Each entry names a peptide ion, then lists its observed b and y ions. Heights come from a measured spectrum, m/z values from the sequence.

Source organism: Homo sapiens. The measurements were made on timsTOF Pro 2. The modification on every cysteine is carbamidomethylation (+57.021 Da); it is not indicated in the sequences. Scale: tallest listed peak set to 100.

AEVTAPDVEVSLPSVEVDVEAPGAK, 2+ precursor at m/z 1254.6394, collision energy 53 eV
372.2242=81 "y(4)"
401.2031=44 "b(4)"
443.2613=63 "y(5)"
472.2402=43 "b(5)"
671.3723=56 "y(7)"
783.3883=53 "b(8)"
786.3992=35 "y(8)"
885.4677=19 "y(9)"
912.4309=85 "b(9)"
1011.4993=100 "b(10)"
1014.5102=55 "y(10)"
1098.5314=61 "b(11)"
1211.6154=34 "b(12)"
1297.6635=38 "y(13)"
1410.7474=69 "y(14)"

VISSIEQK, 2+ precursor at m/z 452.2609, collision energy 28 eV
275.1714=19 "y(2)"
387.2238=13 "b(4)"
404.2140=11 "y(3)"
517.2980=28 "y(4)"
604.3301=20 "y(5)"
629.3505=8 "b(6)"
691.3621=100 "y(6)"
804.4462=34 "y(7)"

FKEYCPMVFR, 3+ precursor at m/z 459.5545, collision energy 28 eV
325.1782=78 "y(5)++"
364.6573=100 "b(5)++"
405.2133=47 "b(3)"
421.2558=34 "y(3)"
551.2465=39 "y(8)++"
552.2963=90 "y(4)"
568.2766=33 "b(4)"
615.2939=50 "y(9)++"
649.3490=90 "y(5)"
728.3073=46 "b(5)"
809.3797=39 "y(6)"
825.3600=23 "b(6)"
956.4005=18 "b(7)"
972.4430=32 "y(7)"

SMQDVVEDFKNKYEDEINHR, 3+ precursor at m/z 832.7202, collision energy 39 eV
219.0798=22 "b(2)"
270.1561=6 "y(4)++"
312.1779=30 "y(2)"
347.1384=32 "b(3)"
426.2208=21 "y(3)"
462.1653=92 "b(4)"
538.2438=25 "y(8)++"
539.3049=20 "y(4)"
561.2337=35 "b(5)"
590.2712=15 "b(10)++"
602.2913=17 "y(9)++"
659.3127=45 "y(10)++"
660.3021=27 "b(6)"
668.3475=45 "y(5)"
711.3401=24 "b(12)++"
723.3602=18 "y(11)++"
783.3744=52 "y(6)"
789.3447=23 "b(7)"
792.8718=19 "b(13)++"
796.8944=26 "y(12)++"
854.4079=36 "y(13)++"
857.3931=19 "b(14)++"
904.3717=21 "b(8)"
912.4170=42 "y(7)"
914.9066=18 "b(15)++"
918.9292=100 "y(14)++"
968.4634=82 "y(15)++"
1017.9976=71 "y(16)++"
1035.9698=5 "b(17)++"
1051.4401=10 "b(9)"
1075.4803=25 "y(8)"
1075.5111=61 "y(17)++"
1092.9913=21 "b(18)++"
1139.5404=62 "y(18)++"
1161.5208=8 "b(19)++"
1179.5350=5 "b(10)"
1203.5753=21 "y(9)"
1205.0607=16 "y(19)++"
1293.5780=15 "b(11)"
1317.6182=11 "y(10)"
1445.7131=2 "y(11)"

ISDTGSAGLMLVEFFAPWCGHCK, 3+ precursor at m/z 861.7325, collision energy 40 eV
307.1435=41 "y(2)"
316.1503=40 "b(3)"
417.1980=36 "b(4)"
424.1705=33 "y(6)++"
472.6969=24 "y(7)++"
474.2195=29 "b(5)"
501.2238=16 "y(4)"
508.2155=52 "y(8)++"
561.2515=8 "b(6)"
581.7497=15 "y(9)++"
632.2886=32 "b(7)"
655.2839=22 "y(10)++"
661.2545=18 "y(5)"
689.3101=15 "b(8)"
719.8052=21 "y(11)++"
769.3394=17 "y(12)++"
802.3941=27 "b(9)"
825.8814=23 "y(13)++"
847.3338=24 "y(6)"
891.4017=23 "y(14)++"
933.4346=6 "b(10)"
944.3865=100 "y(7)"
947.9437=23 "y(15)++"
976.4544=23 "y(16)++"
1011.9730=25 "y(17)++"
1015.4236=36 "y(8)"
1046.5187=20 "b(11)"
1055.4890=24 "y(18)++"
1083.9998=20 "y(19)++"
1134.5236=28 "y(20)++"
1145.5870=11 "b(12)"
1162.4921=19 "y(9)"
1192.0370=25 "y(21)++"
1235.5531=17 "y(22)++"
1274.6296=2 "b(13)"
1309.5605=16 "y(10)"
1421.6981=8 "b(14)"
1438.6031=24 "y(11)"
1537.6715=5 "y(12)"
1650.7556=13 "y(13)"

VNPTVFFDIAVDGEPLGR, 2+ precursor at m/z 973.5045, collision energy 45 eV
214.1186=4 "b(2)"
232.1404=4 "y(2)"
311.1714=2 "b(3)"
345.2245=1 "y(3)"
412.2191=31 "b(4)"
442.2773=55 "y(4)"
511.2875=41 "b(5)"
571.3198=14 "y(5)"
628.3413=44 "y(6)"
658.3559=44 "b(6)"
743.3682=72 "y(7)"
805.4243=20 "b(7)"
842.4366=51 "y(8)"
913.4738=100 "y(9)"
920.4512=16 "b(8)"
1026.5579=33 "y(10)"
1033.5353=17 "b(9)"
1104.5724=26 "b(10)"
1141.5848=54 "y(11)"
1203.6409=7 "b(11)"
1288.6532=33 "y(12)"
1318.6677=3 "b(12)"
1375.6892=1 "b(13)"
1435.7216=48 "y(13)"
1504.7318=1 "b(14)"
1534.7900=7 "y(14)"
1601.7845=1 "b(15)"
1635.8376=2 "y(15)"

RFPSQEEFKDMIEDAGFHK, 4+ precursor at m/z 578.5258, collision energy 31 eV
280.1530=68 "y(5)++"
373.1850=74 "b(6)++"
431.2401=76 "y(3)"
437.7063=68 "b(7)++"
488.2616=18 "y(4)"
524.2501=47 "y(9)++"
559.2987=87 "y(5)"
616.3202=46 "b(5)"
632.8015=100 "b(10)++"
645.8110=43 "y(11)++"
674.3256=89 "y(6)"
698.3217=68 "b(11)++"
719.3452=61 "y(12)++"
745.3628=44 "b(6)"
754.8638=70 "b(12)++"
783.8665=56 "y(13)++"
803.3682=53 "y(7)"
848.3878=46 "y(14)++"
874.4053=37 "b(7)"
916.4523=29 "y(8)"
1021.4738=71 "b(8)"
1162.5198=12 "y(10)"
1290.6147=42 "y(11)"

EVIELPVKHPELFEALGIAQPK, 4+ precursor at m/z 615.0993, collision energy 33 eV
229.1183=47 "b(2)"
307.1870=90 "y(6)++"
342.2024=31 "b(3)"
372.2242=49 "y(3)"
443.2613=78 "y(4)"
471.2449=27 "b(4)"
556.3453=27 "y(5)"
584.3290=77 "b(5)"
613.3668=68 "y(6)"
658.3665=23 "y(12)++"
692.8954=38 "b(12)++"
706.8928=41 "y(13)++"
726.4509=31 "y(7)"
797.4880=61 "y(8)"
830.9509=100 "b(14)++"
866.4694=48 "b(15)++"
937.5303=59 "y(17)++"
951.5222=56 "b(17)++"
1045.6040=33 "b(9)"
1271.6995=5 "b(11)"

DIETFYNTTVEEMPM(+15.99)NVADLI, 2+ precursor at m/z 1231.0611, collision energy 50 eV
358.1609=58 "b(3)"
360.2129=100 "y(3)"
606.2770=53 "b(5)"
644.3614=69 "y(6)"
769.3403=93 "b(6)"
883.3832=12 "b(7)"
888.4495=90 "y(8)"
984.4309=54 "b(8)"
1019.4900=25 "y(9)"
1085.4786=18 "b(9)"
1277.5752=51 "y(11)"